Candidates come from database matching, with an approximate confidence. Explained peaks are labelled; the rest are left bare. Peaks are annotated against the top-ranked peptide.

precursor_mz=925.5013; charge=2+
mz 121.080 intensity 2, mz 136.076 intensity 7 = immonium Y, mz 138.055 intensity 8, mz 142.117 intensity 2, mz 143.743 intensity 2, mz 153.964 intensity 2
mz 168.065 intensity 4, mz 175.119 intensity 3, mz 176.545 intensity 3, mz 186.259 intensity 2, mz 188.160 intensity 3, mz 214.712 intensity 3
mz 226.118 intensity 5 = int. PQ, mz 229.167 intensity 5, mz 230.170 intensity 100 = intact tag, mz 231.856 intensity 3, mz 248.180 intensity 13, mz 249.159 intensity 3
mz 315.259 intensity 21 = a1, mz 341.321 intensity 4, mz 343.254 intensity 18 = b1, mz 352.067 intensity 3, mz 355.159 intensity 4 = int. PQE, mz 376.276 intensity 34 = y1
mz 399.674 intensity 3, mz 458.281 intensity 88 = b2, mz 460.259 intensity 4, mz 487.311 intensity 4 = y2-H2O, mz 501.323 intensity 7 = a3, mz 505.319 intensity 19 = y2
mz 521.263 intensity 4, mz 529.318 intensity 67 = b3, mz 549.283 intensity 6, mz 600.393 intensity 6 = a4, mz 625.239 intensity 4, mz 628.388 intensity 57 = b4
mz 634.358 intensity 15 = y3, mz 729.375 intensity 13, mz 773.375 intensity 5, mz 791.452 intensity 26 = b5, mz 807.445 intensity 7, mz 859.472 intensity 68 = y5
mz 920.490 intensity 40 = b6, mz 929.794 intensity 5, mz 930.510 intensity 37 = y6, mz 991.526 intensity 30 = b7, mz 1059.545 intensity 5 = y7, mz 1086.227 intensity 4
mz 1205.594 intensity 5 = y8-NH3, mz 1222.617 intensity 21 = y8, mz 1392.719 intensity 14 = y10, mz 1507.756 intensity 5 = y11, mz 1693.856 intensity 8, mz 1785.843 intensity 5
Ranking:
1) (tmt)-IDAVYEAPQEEK(tmt) (very strong)
Modified residues: a TMT 6/10/11-plex tag on the N-terminus and a TMT 6/10/11-plex tag on K12 | Calculated monoisotopic mass: 1848.9875 Da | Explained intensity: 84% | Protein match: 72 kDa type IV collagenase (MMP2, P08253) | Location: 520-531 | Neutral mass: 1848.988 Da | Order taken from the database: P8-Q9

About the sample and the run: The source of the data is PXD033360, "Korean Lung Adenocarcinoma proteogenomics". Sample: Homo sapiens. The proteins underwent trypsin digestion. The instrument in this experiment was Q Exactive; ions were fragmented by HCD.